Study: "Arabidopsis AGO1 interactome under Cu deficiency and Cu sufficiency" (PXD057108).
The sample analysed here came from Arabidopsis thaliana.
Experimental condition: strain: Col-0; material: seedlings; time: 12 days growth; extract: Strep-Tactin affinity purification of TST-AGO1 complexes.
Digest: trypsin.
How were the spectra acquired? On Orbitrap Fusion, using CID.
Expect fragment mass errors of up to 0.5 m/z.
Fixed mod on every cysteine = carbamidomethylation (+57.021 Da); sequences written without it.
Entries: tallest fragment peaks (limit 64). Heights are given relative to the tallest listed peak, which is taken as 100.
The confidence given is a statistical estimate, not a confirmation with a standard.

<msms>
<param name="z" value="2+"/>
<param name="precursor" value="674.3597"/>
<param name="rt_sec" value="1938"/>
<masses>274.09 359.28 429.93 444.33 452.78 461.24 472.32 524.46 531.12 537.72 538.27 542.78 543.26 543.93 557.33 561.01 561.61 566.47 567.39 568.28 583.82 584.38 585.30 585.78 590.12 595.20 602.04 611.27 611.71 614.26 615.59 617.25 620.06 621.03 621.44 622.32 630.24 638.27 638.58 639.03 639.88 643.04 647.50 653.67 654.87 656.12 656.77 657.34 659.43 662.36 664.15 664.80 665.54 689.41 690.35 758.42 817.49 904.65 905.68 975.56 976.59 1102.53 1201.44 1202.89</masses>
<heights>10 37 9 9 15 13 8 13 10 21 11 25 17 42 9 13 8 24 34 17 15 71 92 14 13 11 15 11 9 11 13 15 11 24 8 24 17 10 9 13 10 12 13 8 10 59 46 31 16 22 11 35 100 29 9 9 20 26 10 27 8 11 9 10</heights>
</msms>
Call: SADVASKVESQVK
Estimated confidence: 0.99
Explained intensity: 23%
Backbone bonds with an ion: 8 of 12
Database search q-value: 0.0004
Observed mass: 1346.705 Da
Stretches of unproven order: S1-D3, S10-Q11, V12-K13
Assignments: 461.24: y4; 689.41: y6; 817.49: y7; 904.65: y8; 452.78: y8^2; 975.56: y9; 274.09: b3; 659.43: b7; 758.42: b8; 1102.53: b11; 665.54: prec-H2O^2; 690.35: y6+i; 905.68: y8+i; 976.59: y9+i